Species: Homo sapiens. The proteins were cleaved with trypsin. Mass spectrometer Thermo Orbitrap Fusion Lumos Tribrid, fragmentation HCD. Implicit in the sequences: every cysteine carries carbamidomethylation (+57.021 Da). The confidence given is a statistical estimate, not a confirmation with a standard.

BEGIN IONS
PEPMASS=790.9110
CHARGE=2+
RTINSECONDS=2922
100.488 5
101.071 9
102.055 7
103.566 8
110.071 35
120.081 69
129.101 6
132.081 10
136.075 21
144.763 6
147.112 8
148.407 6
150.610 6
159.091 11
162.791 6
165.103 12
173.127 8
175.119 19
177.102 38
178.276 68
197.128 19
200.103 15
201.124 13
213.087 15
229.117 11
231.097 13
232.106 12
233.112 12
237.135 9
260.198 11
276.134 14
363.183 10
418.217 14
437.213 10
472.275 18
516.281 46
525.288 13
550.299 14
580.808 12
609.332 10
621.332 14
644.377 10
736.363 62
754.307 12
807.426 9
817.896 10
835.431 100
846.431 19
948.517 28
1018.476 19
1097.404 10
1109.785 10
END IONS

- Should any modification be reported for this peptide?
  No, none.

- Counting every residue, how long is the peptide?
  15 amino acid residues.

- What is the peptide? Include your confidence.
  VHAELADVLTEAVVD
How sure: 0.99
Next best: -

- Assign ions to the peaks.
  {"y2": 233.112, "b2": 237.135, "b4": 437.213, "b5": 550.299, "b6": 621.332, "b7": 736.363, "b8": 835.431, "b8++": 418.217, "b9": 948.517, "b10++": 525.288, "b10-H2O++": 516.281, "b11-H2O++": 580.808, "Imm-E": 102.055, "Imm-H": 110.071}

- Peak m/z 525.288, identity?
  The identity of the m/z 525.288 peak is b10++: the first 10 residues (VHAELADVLT), charge 2+.

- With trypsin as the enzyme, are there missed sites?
  Count: 0.

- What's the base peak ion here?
  Peak at m/z 835.431, assigned b8: the first 8 residues (VHAELADV), charge 1+.